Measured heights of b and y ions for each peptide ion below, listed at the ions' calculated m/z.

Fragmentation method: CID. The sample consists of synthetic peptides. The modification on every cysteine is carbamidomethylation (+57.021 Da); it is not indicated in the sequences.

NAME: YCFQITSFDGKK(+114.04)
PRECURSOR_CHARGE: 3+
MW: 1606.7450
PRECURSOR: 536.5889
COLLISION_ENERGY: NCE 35
#Mass	RelativeIntensity	ion
195.129	10	y2²⁺
223.640	20	y3²⁺
261.156	140	y1
281.153	50	y4²⁺
324.101	250	b2
354.687	350	y5²⁺
389.251	190	y2
398.203	519	y6²⁺
446.272	569	y3
448.727	509	y7²⁺
471.170	190	b3
505.269	230	y8²⁺
561.299	999	y4
569.299	60	y9²⁺
599.228	360	b4
642.833	629	y10²⁺
674.306	100	b11²⁺
708.367	539	y5
712.312	649	b5
722.848	70	y11²⁺
795.400	799	y6
813.360	200	b6
896.447	140	y7
900.392	110	b7
1009.531	20	y8
1162.487	10	b9

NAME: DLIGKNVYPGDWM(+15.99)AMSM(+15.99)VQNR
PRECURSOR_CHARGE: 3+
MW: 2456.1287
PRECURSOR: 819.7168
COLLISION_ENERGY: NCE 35
#Mass	RelativeIntensity	ion
289.162	70	y2
342.202	30	b3
375.682	20	y6²⁺
399.224	20	b4
417.220	120	y3
441.202	10	y7²⁺
476.721	40	y8²⁺
516.289	150	y4
529.287	20	b10²⁺
550.238	30	y9²⁺
586.801	20	b11²⁺
641.362	30	b6
643.278	70	y10²⁺
663.324	90	y5
679.841	40	b12²⁺
700.791	30	y11²⁺
729.302	20	y12²⁺
740.430	170	b7
750.356	290	y6
753.358	90	b13²⁺
777.829	999	y13²⁺
788.877	140	b14²⁺
854.397	140	b15²⁺
859.360	200	y14²⁺
881.397	140	y7
897.913	50	b16²⁺
903.493	609	b8
908.894	30	y15²⁺
952.434	150	y8
965.916	30	y16²⁺
971.431	90	b17²⁺
1000.546	10	b9
1020.965	90	b18²⁺
1029.963	20	y17²⁺
1057.568	20	b10
1058.474	90	y18²⁺
1084.994	240	b19²⁺
1099.469	40	y9
1115.016	20	y19²⁺
1142.016	60	b20²⁺
1172.595	60	b11
1285.549	10	y10
1358.674	20	b12
1505.709	20	b13

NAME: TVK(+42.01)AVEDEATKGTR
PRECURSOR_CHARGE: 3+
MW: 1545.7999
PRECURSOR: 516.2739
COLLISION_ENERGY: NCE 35
#Mass	RelativeIntensity	ion
201.123	80	b2
281.669	10	y5²⁺
317.188	10	y6²⁺
333.188	20	y3
371.229	90	b3
381.709	50	y7²⁺
439.222	30	y8²⁺
442.266	40	b4
503.744	110	y9²⁺
553.278	150	y10²⁺
588.796	559	y11²⁺
673.849	999	y12²⁺
785.404	10	b7

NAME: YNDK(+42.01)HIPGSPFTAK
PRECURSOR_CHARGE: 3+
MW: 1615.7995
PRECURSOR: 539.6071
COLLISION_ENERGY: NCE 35
#Mass	RelativeIntensity	ion
278.114	50	b2
282.163	20	y5²⁺
350.656	90	b5²⁺
393.140	529	b3
402.716	999	y8²⁺
407.198	350	b6²⁺
455.725	30	b7²⁺
459.258	60	y9²⁺
484.235	20	b8²⁺
527.788	190	y10²⁺
563.319	100	y5
612.840	120	y11²⁺
650.351	50	y6
670.354	220	y12²⁺
700.305	330	b5
707.372	80	y7
727.375	170	y13²⁺
804.425	819	y8
813.389	460	b6
917.509	10	y9

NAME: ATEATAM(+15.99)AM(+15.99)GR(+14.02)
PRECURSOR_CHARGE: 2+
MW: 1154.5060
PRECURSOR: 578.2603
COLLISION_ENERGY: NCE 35
#Mass	RelativeIntensity	ion
173.092	30	b2
189.135	70	y1
246.156	120	y2
302.135	60	b3
373.172	130	b4
392.178	80	y7²⁺
393.191	140	y3
427.697	60	y8²⁺
464.229	330	y4
474.219	170	b5
492.218	320	y9²⁺
542.742	130	y10²⁺
545.257	999	b6
611.264	290	y5
682.301	290	y6
692.292	70	b7
763.329	80	b8
783.349	559	y7
854.386	160	y8
910.365	110	b9
967.386	130	b10
983.428	50	y9

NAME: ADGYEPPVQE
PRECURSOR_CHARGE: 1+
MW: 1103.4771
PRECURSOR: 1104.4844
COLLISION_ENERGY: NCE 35
#Mass	RelativeIntensity	ion
472.240	30	y4
569.293	999	y5
698.336	20	y6
829.373	280	b8
918.420	20	y8
957.431	440	b9

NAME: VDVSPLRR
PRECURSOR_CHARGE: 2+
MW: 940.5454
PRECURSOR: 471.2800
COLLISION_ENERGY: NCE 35
#Mass	RelativeIntensity	ion
175.119	50	y1
215.103	10	b2
271.182	110	y4²⁺
314.698	60	y5²⁺
364.232	999	y6²⁺
421.746	20	y7²⁺
541.357	40	y4
611.340	40	b6
628.389	20	y5
767.441	30	b7

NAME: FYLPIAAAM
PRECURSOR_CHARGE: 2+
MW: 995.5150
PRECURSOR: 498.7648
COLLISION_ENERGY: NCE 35
#Mass	RelativeIntensity	ion
150.058	80	y1
221.095	160	y2
292.133	260	y3
311.139	100	b2
363.170	519	y4
424.223	999	b3
476.254	420	y5
573.307	240	y6
634.360	140	b5
705.397	280	b6
776.434	619	b7
847.471	360	b8
849.454	60	y8

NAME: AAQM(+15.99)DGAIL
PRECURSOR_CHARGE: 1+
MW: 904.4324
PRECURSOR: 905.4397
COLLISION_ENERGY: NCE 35
#Mass	RelativeIntensity	ion
418.175	20	b4
488.271	10	y5
533.202	60	b5
590.224	30	b6
635.307	30	y6
661.261	320	b7
763.365	100	y7
774.345	999	b8
834.403	60	y8

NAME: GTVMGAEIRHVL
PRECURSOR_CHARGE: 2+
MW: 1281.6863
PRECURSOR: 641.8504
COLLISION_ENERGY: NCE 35
#Mass	RelativeIntensity	ion
231.170	20	y2
258.145	40	b3
368.229	50	y3
389.185	30	b4
419.251	20	y7²⁺
446.207	10	b5
447.761	90	y8²⁺
458.239	30	b9²⁺
513.282	280	y9²⁺
517.244	60	b6
524.330	150	y4
526.769	589	b10²⁺
562.816	639	y10²⁺
576.303	999	b11²⁺
613.340	130	y11²⁺
637.414	30	y5
759.371	20	b8
766.457	150	y6
837.494	90	y7
894.516	370	y8
915.472	120	b9
1025.556	120	y9
1052.531	140	b10
1151.599	20	b11